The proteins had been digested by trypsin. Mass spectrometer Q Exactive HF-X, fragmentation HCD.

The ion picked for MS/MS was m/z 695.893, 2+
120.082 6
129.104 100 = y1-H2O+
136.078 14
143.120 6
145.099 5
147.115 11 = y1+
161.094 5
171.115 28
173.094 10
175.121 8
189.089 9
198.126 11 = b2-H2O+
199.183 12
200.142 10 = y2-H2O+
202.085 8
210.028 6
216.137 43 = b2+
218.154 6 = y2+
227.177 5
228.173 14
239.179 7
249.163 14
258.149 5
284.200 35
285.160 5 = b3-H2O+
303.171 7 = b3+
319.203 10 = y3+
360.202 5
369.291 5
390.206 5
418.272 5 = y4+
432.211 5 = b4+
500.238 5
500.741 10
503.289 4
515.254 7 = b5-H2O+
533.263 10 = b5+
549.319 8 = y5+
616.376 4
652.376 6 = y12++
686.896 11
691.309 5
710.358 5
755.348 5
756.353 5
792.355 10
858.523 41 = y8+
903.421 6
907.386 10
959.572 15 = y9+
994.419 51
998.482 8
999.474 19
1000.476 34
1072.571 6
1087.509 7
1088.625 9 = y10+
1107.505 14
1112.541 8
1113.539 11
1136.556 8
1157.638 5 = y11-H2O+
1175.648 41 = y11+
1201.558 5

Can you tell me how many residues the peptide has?
The peptide has 13 residues.

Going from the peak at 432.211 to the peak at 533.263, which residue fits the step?
That is a gap of 101.052, so it matches threonine (T) (residue mass 101.048).

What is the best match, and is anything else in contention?
SKSETPVIMVTAK (prob. 99%)